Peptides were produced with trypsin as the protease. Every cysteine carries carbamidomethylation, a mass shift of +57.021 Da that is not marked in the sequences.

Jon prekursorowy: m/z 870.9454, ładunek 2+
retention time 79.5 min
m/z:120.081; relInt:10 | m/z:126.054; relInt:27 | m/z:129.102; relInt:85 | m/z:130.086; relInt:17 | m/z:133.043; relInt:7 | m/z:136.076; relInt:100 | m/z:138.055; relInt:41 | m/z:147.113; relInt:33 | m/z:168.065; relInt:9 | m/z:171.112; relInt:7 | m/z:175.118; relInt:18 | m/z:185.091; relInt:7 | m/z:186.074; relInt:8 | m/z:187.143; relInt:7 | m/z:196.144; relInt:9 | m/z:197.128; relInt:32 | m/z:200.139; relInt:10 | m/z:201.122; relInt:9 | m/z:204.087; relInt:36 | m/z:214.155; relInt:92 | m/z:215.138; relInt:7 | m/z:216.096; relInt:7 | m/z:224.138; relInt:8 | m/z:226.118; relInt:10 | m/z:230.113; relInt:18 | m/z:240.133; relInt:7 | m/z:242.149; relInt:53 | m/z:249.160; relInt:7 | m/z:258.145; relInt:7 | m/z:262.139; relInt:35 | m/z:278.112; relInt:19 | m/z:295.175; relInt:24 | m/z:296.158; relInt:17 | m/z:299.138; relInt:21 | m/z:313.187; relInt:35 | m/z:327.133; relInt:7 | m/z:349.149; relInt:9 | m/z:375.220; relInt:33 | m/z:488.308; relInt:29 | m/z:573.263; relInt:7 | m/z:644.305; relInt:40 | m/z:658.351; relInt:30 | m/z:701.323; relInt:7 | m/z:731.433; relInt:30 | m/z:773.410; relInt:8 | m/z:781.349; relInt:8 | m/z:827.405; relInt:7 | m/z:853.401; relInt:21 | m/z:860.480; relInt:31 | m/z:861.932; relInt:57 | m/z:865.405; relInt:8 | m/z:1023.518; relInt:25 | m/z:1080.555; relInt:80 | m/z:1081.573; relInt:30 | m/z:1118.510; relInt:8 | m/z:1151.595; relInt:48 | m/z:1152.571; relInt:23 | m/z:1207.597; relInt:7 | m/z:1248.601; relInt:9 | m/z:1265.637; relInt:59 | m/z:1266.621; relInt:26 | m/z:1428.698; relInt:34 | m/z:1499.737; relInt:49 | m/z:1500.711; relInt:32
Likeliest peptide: QIAYNAGYEGSVIIDK
Est. probability: 0.99
Mass error: +1.9 ppm | Bond coverage: 11 of 15 | Stretches of unproven order: Q1-I2, G7-Y8, G10-V12
What each peak is:
y1-H2O 129.102
y1-NH3 130.086
Imm-Y 136.076
y1 147.113
a2 214.155
b2-H2O 224.138
b2 242.149
y2 262.139
YN internal 278.112
b3-H2O 295.175
b3-NH3 296.158
b3 313.187
AYN internal 349.149
y3 375.220
y4 488.308
b5-NH3 573.263
b6-NH3 644.305
b7-NH3 701.323
y7 731.433
y8 860.480
prec-H2O(2+) 861.932
y10 1080.555
y11 1151.595
y12-NH3 1248.601
y12 1265.637
y13 1428.698
y14 1499.737